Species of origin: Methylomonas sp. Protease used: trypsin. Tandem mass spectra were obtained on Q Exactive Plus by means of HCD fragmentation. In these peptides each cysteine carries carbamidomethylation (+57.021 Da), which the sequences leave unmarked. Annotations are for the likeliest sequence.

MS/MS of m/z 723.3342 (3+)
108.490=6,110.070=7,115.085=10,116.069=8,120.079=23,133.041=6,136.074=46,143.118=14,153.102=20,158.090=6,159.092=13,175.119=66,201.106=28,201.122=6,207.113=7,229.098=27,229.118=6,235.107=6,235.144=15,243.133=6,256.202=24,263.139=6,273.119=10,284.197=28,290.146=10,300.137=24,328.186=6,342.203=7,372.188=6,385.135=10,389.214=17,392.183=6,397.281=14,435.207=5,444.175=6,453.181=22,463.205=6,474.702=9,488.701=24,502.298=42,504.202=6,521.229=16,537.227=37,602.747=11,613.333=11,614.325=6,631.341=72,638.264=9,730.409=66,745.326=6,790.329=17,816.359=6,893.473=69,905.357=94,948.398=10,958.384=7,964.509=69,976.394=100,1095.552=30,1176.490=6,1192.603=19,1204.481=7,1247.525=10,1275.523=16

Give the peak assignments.
175.119 is y1 +R, 290.146 is y2 +D, 389.214 is y3 +V, 502.298 is y4 +L, 631.341 is y5 +E, 730.409 is y6 +V, 893.473 is y7 +Y, 964.509 is y8 +A, 1095.552 is y9 +M, 1192.603 is y10 +P, 521.229 is b4, 790.329 is b7 +PGD, 905.357 is b8 +D, 453.181 is b8++, 976.394 is b9 +A, 488.701 is b9++, 537.227 is b10++ +P, 1204.481 is b11 +M, 602.747 is b11++, 1275.523 is b12 +A, 638.264 is b12++, 158.090 is y1-NH3, 273.119 is y2-NH3, 372.188 is y3-NH3, 613.333 is y5-H2O, 504.202 is b4-NH3, 444.175 is b8-H2O++, 958.384 is b9-H2O, 133.041 is a1, 948.398 is a9, 1176.490 is a11, 1247.525 is a12, 201.106 is internal PM-CO, 201.122 is internal VE-CO, 207.113 is internal AY-CO, 229.098 is internal PM, 229.118 is internal VE, 235.107 is internal AY, 235.144 is internal YV-CO, 243.133 is internal EL, 263.139 is internal YV, 300.137 is internal APM, 328.186 is internal LVD, 342.203 is internal VEL, 385.135 is internal PGDD, 392.183 is internal YVE, 120.079 is imm F, 136.074 is imm Y

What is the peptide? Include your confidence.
{"CGFRPGDDAPMAYVELVDR": 0.99}

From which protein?
Large ribosomal subunit protein bL17 (rplQ, A0A177NJZ2, Methylomonas koyamae), residues 100 to 118.

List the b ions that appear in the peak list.
b4, b7, b8, b9, b10, b11 and b12.

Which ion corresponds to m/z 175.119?
Ion: y1. m/z: 175.119. Corresponds to the last residue (R), charge 1+.